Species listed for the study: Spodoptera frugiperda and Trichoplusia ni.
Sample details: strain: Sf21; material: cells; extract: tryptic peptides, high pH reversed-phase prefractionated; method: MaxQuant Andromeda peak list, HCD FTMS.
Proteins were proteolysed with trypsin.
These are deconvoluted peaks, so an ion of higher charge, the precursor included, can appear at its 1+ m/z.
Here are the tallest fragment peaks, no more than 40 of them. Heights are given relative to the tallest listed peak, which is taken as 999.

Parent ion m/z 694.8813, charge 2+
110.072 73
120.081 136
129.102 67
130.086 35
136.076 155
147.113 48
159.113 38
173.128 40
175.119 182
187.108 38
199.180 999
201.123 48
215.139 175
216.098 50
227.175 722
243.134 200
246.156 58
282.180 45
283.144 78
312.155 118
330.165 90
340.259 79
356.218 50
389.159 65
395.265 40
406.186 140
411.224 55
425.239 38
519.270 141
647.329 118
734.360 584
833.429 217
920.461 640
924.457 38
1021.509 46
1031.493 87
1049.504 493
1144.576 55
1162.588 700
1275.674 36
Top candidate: IILESVSQIC(cam)AR [0.99]
Modified residues: carbamidomethylation on C10
Molecular formula: C59H105N17O19S
Mass error: -0.9 ppm
Share of listed intensity explained: 87%
Bond coverage: 11 of 11
Observed mass: 1387.748 Da
Order not shown by the fragments: none
Assigned peaks: 159.11 int. SV-CO, 175.12 y1, 187.11 int. SV, 199.18 a2, 215.14 int. LE-CO, 216.10 int. SQ, 227.18 b2, 243.13 int. LE, 246.16 y2, 312.16 int. LES-H2O, 330.17 int. LES, 340.26 b3, 356.22 int. ILE, 389.16 y3-NH3, 406.19 y3, 519.27 y4, 647.33 y5, 734.36 y6, 833.43 y7, 920.46 y8, 1031.49 y9-H2O, 1049.50 y9, 1144.58 y10-H2O, 1162.59 y10, 1275.67 y11